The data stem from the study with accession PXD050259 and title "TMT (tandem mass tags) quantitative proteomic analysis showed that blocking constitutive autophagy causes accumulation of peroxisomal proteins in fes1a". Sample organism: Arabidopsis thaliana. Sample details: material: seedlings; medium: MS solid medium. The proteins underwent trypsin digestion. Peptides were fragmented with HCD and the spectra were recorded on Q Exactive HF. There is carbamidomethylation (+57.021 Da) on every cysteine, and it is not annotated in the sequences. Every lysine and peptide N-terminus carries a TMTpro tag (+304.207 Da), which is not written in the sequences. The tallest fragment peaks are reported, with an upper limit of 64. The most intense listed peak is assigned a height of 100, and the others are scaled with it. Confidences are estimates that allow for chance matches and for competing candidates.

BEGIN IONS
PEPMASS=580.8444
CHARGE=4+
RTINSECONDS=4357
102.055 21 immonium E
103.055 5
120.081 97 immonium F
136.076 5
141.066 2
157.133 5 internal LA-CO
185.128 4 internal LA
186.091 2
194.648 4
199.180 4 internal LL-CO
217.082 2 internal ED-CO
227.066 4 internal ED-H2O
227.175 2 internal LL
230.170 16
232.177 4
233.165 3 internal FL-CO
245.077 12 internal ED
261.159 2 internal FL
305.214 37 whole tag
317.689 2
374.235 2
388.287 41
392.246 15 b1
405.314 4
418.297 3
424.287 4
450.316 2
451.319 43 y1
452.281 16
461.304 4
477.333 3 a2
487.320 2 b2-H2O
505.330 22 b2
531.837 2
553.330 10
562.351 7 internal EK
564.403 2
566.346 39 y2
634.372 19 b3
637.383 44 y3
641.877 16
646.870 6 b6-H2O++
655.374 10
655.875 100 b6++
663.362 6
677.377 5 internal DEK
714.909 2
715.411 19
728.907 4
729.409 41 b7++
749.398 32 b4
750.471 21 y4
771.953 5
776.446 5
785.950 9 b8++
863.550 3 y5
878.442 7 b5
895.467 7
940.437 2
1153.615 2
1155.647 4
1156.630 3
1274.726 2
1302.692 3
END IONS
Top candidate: SIEDEKFLLADK - high, 99%
PTMs: only the fixed ones | Molecular formula: C87[13C]21H177N17[15N]6O31 | Matched intensity: 73% | Bond coverage: 11 of 11 | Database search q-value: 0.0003 | Observed mass: 2319.348 Da